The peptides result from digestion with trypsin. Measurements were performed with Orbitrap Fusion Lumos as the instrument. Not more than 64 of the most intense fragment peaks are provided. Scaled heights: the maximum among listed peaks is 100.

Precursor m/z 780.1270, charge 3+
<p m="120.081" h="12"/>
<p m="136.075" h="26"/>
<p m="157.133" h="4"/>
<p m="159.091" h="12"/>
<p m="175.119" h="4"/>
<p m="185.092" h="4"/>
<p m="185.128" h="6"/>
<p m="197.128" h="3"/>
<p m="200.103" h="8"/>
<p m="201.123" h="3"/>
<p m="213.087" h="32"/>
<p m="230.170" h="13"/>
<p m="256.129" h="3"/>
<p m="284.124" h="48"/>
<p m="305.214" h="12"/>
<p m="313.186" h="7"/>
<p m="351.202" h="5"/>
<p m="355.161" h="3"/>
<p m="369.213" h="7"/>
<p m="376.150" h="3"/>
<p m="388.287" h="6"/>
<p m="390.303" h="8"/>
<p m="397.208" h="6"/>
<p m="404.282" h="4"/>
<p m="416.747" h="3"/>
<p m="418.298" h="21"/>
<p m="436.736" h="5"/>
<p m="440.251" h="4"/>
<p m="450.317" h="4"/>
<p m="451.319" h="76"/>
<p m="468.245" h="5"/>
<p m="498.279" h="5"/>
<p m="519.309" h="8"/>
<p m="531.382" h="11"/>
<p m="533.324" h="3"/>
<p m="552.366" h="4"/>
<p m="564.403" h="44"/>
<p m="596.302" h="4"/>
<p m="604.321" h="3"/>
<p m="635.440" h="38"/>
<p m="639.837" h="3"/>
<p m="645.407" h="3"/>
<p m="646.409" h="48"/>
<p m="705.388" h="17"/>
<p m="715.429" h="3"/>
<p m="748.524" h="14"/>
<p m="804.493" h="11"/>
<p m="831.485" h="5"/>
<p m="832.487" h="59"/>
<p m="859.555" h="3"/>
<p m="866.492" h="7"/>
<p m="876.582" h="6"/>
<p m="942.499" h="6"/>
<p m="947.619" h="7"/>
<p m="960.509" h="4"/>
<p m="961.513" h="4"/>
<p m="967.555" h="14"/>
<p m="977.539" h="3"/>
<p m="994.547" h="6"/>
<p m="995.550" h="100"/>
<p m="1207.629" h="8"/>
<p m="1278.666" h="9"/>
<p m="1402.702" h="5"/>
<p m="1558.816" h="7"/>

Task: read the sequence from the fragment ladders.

The precursor sits at m/z 780.1270 with charge 3+, so the neutral mass is 2337.359 Da.

y-ion ladder, read starting at the C-terminus, from H2O plus a proton (19.018):
y1 451.319: +432.301 = K(+304.21)
y2 564.403: +113.084 = L/I
y3 635.440: +71.037 = A
y4 748.524: +113.084 = L/I
y5 876.582: +128.058 = Q
y6 947.619: +71.037 = A
Gap from the last y ion to MH+: 1390.75 = a gap of unknown composition

Reading the b ions from the N-terminus, with a proton (1.007) as the start:
b1 418.298: +417.291 = L/I with the terminal +304.21
b2 531.382: +113.084 = L/I
b3 646.409: +115.027 = D
b4 832.487: +186.078 = W
b5 995.550: +163.063 = Y
b7 1207.629: +212.079 = a gap (could be D + P, in either order)
b8 1278.666: +71.037 = A

Across the two ladders, b 1278.666 to the complement of y 947.619: 113.09 = L/I

From these steps alone: [+304.2071]-LLDWY{212.079}ALAQLALK[+304.2071]. Leu and Ile weigh the same, so both are written L.

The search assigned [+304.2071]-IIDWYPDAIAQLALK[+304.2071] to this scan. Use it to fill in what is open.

PD accounts for the 212.079 gap (calc. 212.080).
Its calculated mass is 2337.359 Da, and the precursor gives 2337.359.

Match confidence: 0.99
Peaks accounted for: 451.32 [y1] | 564.40 [y2] | 635.44 [y3] | 748.52 [y4] | 876.58 [y5] | 947.62 [y6] | 418.30 [b1] | 531.38 [b2] | 646.41 [b3] | 832.49 [b4] | 995.55 [b5] | 1207.63 [b7] | 1278.67 [b8] | 859.56 [y5-NH3] | 977.54 [b5-H2O] | 390.30 [a1] | 804.49 [a4] | 967.56 [a5] | 157.13 [internal-AI-CO] | 185.09 [internal-PD-CO] | 185.13 [internal-AI] | 200.10 [internal-AQ] | 213.09 [internal-PD] | 284.12 [internal-PDA] | 313.19 [internal-IAQ] | 376.15 [internal-YPD] | 397.21 [internal-PDAI] | 468.25 [internal-PDAIA] | 596.30 [internal-PDAIAQ] | 136.08 [immonium Y] | 159.09 [immonium W] | 305.21 [whole tag]